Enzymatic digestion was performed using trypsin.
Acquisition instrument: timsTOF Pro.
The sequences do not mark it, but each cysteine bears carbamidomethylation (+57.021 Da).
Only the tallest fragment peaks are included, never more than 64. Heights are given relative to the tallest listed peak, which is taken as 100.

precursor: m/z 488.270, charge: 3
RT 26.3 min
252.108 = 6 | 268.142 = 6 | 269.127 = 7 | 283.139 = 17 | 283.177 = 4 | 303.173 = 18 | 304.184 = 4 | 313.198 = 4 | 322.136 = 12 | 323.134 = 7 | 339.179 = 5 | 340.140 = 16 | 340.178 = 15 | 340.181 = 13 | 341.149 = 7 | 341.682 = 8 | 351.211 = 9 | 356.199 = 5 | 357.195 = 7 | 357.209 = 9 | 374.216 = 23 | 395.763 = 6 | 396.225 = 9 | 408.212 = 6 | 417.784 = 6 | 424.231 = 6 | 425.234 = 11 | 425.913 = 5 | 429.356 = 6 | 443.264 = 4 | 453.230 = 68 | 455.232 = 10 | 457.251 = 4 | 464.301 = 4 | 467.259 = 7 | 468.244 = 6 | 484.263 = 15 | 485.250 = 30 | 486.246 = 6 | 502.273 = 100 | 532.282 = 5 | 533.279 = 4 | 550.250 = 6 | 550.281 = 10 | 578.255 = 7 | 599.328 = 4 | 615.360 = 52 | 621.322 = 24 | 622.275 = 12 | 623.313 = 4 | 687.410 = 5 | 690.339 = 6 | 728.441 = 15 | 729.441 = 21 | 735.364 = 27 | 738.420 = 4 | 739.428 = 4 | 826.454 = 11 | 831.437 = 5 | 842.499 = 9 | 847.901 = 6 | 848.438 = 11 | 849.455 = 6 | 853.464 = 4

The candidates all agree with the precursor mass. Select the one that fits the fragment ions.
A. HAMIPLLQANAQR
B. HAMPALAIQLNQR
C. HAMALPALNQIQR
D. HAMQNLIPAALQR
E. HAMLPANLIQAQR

Chosen: E (HAMLPANLIQAQR). Totals of matched b and y ions: 5 for A, 5 for B, 4 for C, 3 for D and 12 for E.

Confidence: 99%
Ion assignments:
y2: 303.173
y3: 374.216
y4: 502.273
y5: 615.360
y6: 728.441
y7: 842.499
b3: 340.140
b4: 453.230
b5: 550.281
b6: 621.322
b7: 735.364
b8: 848.438
y3-NH3: 357.195
y4-H2O: 484.263
y4-NH3: 485.250
b3-H2O: 322.136
a4: 425.234
internal PAN: 283.139
internal LPAN: 396.225